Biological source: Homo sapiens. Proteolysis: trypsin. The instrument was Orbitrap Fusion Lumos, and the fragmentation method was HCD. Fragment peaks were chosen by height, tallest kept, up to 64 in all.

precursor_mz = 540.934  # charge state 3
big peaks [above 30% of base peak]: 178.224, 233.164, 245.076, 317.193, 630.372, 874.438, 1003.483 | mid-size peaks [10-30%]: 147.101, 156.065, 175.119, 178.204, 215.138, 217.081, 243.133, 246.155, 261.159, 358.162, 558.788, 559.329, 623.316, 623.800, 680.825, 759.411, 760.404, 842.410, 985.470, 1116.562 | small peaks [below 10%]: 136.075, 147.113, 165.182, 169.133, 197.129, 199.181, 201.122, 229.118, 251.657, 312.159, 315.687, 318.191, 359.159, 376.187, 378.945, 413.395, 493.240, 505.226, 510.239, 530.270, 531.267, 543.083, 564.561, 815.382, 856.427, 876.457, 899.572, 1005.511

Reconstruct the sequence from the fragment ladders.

At charge 3+, a precursor m/z of 540.934 gives a neutral mass of 1619.780 Da.

Here is the y series, read from the C-terminus and starting from water plus a proton (19.018):
y1 175.119: +156.101 = R
y2 246.155: +71.036 = A
y3 317.193: +71.038 = A
y? 559.329: +242.136 = a gap that may be E + L/I, or K + N (this step gives no order)
y? 630.372: +71.043 = A
y? 759.411: +129.039 = E
y? 874.438: +115.027 = D
y? 1003.483: +129.045 = E
y? 1116.562: +113.079 = L/I
From the last y ion to the whole peptide (MH+): 504.23 = an unread stretch

b ladder as read from the N-terminus, with a proton (1.007) as the base:
b2 261.159: +260.152 = a gap that may be F + L/I (this step gives no order)
b3 376.187: +115.028 = D
b4 505.226: +129.039 = E

Together the steps give {260.152}DELEDEA{242.136}AAR, with each open stretch written as its mass. L = Leu or Ile.

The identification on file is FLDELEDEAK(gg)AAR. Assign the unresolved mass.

Gap 260.152 -> FL (260.152)
Gap 242.136 -> K(gg) (242.138)
Whole peptide: calculated 1619.779 Da, measured 1619.780.

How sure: high
Fragment assignments:
- 233.164: a2
- 874.438: y7
- 1003.483: y8
- 245.076: DE internal
- 317.193: y3
- 630.372: y5
- 559.329: y4
- 358.162: LDE internal
- 217.081: DE-CO internal
- 175.119: y1
- 759.411: y6
- 261.159: b2
- 1116.562: y9
- 680.825: y11^2
- 985.470: y8-H2O
- 215.138: EL-CO internal
- 246.155: y2
- 623.316: y10^2
- 558.788: y9^2
- 243.133: EL internal
- 376.187: b3
- 229.118: LD internal
- 315.687: y5^2
- 493.240: y8-H2O^2
- 505.226: b4
- 201.122: LD-CO internal
- 856.427: y7-H2O